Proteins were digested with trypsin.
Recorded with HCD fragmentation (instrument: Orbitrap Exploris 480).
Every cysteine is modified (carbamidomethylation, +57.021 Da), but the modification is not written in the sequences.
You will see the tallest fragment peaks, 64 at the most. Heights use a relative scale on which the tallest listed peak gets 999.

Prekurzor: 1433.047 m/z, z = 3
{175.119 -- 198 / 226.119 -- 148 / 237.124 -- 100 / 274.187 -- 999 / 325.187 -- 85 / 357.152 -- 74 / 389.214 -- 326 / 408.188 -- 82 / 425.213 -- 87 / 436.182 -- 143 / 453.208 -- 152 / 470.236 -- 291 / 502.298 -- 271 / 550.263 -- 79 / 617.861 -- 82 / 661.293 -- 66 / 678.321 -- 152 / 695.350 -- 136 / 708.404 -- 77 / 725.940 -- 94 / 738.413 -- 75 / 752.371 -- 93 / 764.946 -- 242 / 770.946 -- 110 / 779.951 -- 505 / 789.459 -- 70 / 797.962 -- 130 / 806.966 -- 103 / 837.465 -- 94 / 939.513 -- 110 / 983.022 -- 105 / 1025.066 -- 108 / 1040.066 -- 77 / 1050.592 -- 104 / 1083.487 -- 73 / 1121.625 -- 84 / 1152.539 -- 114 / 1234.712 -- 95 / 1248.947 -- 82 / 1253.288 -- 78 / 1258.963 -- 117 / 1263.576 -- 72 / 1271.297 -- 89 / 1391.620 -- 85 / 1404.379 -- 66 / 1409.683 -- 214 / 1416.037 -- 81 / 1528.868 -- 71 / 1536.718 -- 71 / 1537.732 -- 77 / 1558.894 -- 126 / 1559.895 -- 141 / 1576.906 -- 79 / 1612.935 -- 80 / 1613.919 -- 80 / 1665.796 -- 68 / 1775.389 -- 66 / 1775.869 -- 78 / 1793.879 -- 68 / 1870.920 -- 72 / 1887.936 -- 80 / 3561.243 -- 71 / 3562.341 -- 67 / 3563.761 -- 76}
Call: LAGNNPQGGSQQQQQQQQNMLSGFDPQVLAQALK[Hex]IDVR
Confidence: speculative, 25%
Runners-up: n/a
Neutral mass: 4296.119 Da
Interpreted peaks:
175.119: y1 +R
274.187: y2 +V
389.214: y3 +D
502.298: y4 +I
1612.935: y13
806.966: y13^2
470.236: b5
695.350: b7 +PQ
752.371: b8 +G
1152.539: b12
1536.718: b15 +QQQ
797.962: y13-H2O^2
453.208: b5-NH3
550.263: b6-NH3
678.321: b7-NH3
1263.576: b13-NH3
1391.620: b14-NH3
226.119: int PQ
325.187: int PQV
357.152: int AGNN
1537.732: b15 13C